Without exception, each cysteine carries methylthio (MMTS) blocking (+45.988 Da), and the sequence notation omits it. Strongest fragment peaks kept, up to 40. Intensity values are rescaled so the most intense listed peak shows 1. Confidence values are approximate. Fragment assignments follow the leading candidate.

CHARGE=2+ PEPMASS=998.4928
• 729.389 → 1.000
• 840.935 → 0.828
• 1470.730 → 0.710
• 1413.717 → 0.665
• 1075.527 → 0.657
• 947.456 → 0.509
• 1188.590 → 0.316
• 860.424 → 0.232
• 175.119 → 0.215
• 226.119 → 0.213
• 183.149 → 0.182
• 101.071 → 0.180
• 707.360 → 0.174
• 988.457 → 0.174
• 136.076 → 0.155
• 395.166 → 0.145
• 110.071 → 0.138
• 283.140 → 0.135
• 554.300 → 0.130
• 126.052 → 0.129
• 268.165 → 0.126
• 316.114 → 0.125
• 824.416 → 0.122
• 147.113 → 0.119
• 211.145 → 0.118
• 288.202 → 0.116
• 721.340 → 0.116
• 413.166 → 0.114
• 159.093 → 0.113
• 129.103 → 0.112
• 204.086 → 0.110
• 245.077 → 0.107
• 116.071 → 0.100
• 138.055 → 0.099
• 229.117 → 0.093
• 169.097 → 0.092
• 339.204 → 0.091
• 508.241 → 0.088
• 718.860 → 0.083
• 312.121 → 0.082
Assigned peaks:
- 175.12: y1
- 288.20: y2
- 729.39: y6
- 860.42: y7
- 947.46: y8
- 1075.53: y9
- 1188.59: y10
- 1413.72: y12
- 707.36: y12²⁺
- 1470.73: y13
- 840.94: y15²⁺
- 245.08: b2
- 316.11: b3
- 413.17: b4
- 508.24: b5-H2O
- 169.10: int. AP
- 183.15: int. PL-CO
- 211.15: int. PL
- 226.12: int. PQ
- 268.17: int. PLG
- 283.14: int. GPQ
- 339.20: int. PQL
- 101.07: immonium Q
Shortlist:
* EDAPLGPQLQSMPSEQIR 0.99
Chemical formula: C84H138N24O30S
Share of listed intensity explained: 78%
Bonds covered: 12 of 17
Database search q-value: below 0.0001
Taxon: Gallus gallus
Order not shown by the fragments: E1-D2, P7-Q8, P13-Q16

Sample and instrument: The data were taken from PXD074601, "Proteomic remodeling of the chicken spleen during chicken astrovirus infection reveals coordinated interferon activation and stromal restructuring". Organism of origin: Gallus gallus. Recorded for this sample: strain: specific-pathogen-free White Leghorn; material: spleen; time: 4 days post-infection. Enzyme: trypsin. The mass spectrometer used for acquisition was Q Exactive.